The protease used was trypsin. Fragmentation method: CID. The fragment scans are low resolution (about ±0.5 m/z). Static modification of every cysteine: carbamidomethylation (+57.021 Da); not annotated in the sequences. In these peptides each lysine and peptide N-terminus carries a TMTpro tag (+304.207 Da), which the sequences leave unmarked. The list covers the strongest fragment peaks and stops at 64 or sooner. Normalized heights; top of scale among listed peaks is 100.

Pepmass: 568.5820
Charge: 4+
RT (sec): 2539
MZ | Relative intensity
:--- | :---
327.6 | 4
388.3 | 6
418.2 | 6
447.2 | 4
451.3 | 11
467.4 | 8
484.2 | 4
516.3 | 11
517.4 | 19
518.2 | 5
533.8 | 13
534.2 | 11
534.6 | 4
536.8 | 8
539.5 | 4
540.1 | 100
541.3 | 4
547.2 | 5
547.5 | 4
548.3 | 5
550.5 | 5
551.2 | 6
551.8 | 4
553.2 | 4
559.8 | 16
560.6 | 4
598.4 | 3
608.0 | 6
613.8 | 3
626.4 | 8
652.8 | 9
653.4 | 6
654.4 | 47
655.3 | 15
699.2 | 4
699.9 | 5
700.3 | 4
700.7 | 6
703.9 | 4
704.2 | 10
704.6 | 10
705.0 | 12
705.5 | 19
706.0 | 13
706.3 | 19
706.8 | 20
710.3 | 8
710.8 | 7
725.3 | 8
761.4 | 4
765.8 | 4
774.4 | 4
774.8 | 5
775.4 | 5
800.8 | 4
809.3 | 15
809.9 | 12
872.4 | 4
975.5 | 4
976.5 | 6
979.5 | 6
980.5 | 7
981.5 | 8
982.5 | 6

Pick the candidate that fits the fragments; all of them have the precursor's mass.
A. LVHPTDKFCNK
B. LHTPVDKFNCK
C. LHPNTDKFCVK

LVHPTDKFCNK, choice A. Matched b and y ions by option: 18 for A, 13 for B and 7 for C.

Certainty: firm, 99%
Matched peaks: 540.1 y8^3+, 654.4 b3, 517.4 b2, 655.3 b3 M+1, 809.3 y8^2+, 451.3 y1, 516.3 b8^3+, 652.8 y5^2+, 725.3 y3, 418.2 b1, 518.2 b2 M+1, 872.4 y4